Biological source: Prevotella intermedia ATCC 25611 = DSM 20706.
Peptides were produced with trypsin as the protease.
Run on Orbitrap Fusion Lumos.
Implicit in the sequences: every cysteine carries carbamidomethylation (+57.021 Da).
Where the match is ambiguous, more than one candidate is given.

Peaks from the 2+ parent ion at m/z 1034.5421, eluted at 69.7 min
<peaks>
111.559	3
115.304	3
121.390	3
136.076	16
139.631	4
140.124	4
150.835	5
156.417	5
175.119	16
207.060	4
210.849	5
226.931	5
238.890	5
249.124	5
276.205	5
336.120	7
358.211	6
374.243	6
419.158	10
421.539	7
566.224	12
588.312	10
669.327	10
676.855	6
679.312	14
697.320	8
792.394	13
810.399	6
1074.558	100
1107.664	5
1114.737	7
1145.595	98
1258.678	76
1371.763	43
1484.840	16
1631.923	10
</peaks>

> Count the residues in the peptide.
The peptide is 18 residues long.

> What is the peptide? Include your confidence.
DGYTFLLIAPFLEVAQDR
Probability correct: 99%

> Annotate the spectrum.
y(9) at 1074.56 | y(10) at 1145.60 | y(11) at 1258.68 | y(12) at 1371.76 | imm Y at 136.08 | y(1) at 175.12 | y(13) at 1484.84 | b(6)-H2O at 679.31 | b(7)-H2O at 792.39 | b(5)-H2O at 566.22 | b(4)-H2O at 419.16 | y(5) at 588.31 | a(6) at 669.33 | y(14) at 1631.92 | b(6) at 697.32 | b(3) at 336.12 | internal PFL at 358.21 | internal FLL at 374.24 | b(7) at 810.40 | internal TF at 249.12